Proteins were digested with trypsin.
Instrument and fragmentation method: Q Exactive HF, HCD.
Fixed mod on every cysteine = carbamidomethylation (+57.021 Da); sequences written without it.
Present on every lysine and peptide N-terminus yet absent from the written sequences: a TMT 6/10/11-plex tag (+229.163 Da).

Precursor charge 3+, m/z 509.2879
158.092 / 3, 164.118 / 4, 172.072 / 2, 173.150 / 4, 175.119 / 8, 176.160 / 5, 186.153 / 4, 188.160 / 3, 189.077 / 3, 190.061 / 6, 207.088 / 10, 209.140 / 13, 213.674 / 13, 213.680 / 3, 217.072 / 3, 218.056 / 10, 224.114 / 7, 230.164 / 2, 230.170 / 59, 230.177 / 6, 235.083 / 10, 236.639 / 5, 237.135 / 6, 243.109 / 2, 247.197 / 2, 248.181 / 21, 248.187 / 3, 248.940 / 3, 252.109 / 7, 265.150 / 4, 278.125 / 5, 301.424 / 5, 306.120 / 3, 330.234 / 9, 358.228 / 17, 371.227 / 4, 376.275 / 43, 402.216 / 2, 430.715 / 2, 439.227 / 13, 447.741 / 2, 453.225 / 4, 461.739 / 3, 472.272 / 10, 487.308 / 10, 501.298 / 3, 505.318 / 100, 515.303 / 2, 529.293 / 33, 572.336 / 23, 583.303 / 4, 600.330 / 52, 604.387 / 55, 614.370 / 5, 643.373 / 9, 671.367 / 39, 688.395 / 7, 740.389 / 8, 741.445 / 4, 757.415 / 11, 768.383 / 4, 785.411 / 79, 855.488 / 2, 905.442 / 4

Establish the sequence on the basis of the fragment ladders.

Precursor m/z 509.2879 at 3+ works out to 1524.842 Da neutral mass.

y series, read from the C-terminus, starting from water plus a proton (19.018):
y1 376.275: +357.257 = K(+229.16)
y2 505.318: +129.043 = E
y3 604.387: +99.069 = V
y4 741.445: +137.058 = H
y5 855.488: +114.043 = N
Gap between the last y ion and the whole peptide (MH+): 670.36 = a gap of unknown composition

Beginning at a proton (1.007), read the b ions from the N-terminus:
b1 358.228: +357.221 = Q with the terminal +229.16
b2 472.272: +114.044 = N
b3 529.293: +57.021 = G
b4 600.330: +71.037 = A
b5 671.367: +71.037 = A
b6 785.411: +114.044 = N

The sequence assigned to this spectrum is QNGAANHVEK, and its computed mass is 1524.841 Da.

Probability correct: 99%
Explained peaks:
- 376.28: y1
- 505.32: y2
- 604.39: y3
- 741.45: y4
- 371.23: y4^2
- 855.49: y5
- 358.23: b1
- 472.27: b2
- 529.29: b3
- 600.33: b4
- 671.37: b5
- 785.41: b6
- 461.74: b7^2
- 487.31: y2-18
- 583.30: b4-17
- 768.38: b6-17
- 905.44: b7-17
- 453.23: b7-17^2
- 330.23: a1
- 501.30: a3
- 572.34: a4
- 643.37: a5
- 757.42: a6
- 172.07: internal NG
- 209.14: internal HV-28
- 224.11: internal NH-28
- 237.14: internal HV
- 243.11: internal NGA
- 252.11: internal NH
- 230.17: intact tag